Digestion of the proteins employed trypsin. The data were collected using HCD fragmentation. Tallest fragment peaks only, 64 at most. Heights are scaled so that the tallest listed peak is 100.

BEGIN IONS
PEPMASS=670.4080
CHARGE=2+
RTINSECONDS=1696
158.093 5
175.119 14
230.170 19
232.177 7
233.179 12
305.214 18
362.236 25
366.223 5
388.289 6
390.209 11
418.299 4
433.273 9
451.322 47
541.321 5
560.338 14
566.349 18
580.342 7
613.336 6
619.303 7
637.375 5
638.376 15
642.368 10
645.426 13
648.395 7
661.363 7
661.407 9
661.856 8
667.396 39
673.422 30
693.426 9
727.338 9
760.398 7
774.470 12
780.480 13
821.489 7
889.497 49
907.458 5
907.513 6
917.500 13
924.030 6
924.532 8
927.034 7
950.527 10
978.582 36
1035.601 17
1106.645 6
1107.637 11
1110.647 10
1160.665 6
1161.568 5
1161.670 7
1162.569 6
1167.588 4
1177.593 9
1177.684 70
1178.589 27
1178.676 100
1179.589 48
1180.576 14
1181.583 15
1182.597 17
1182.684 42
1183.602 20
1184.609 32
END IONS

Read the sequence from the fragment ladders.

With a charge of 2+, the precursor at m/z 670.4080 amounts to 1338.801 Da as a neutral molecule.

y-ion ladder, read starting at the C-terminus, from H2O plus a proton (19.018):
y1 451.322: +432.304 = K(+304.21)
y2 566.349: +115.027 = D
y3 667.396: +101.047 = T
y4 780.480: +113.084 = L/I
y6 978.582: +198.102 = a gap that fits P + T (order open)
From the final y ion to the full peptide (MH+): 361.23 = G with the terminal +304.21

With a proton (1.007) as the starting point, the b ladder from the N-terminus reads:
b1 362.236: +361.229 = G with the terminal +304.21
b3 560.338: +198.102 = a gap that fits P + T (order open)
b4 673.422: +113.084 = L/I
b5 774.470: +101.048 = T
b6 889.497: +115.027 = D
MH+ minus water minus the last b ion: 432.30 = K(+304.21)

From these steps alone: (tmtpro)-G[198.102 Da]LTDK(tmtpro). Any L could be I.

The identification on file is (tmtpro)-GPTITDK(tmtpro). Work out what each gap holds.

The gap of 198.102 is PT, calculated 198.100.
The peptide's calculated mass is 1338.800 Da.

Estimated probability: 95%
Identified fragments: 889.50 is b6, 451.32 is y1, 667.40 is y3, 978.58 is y6, 673.42 is b4, 362.24 is b1, 305.21 is cleaved tag, 566.35 is y2, 560.34 is b3, 645.43 is a4, 780.48 is y4, 774.47 is b5, 661.41 is p-H2O++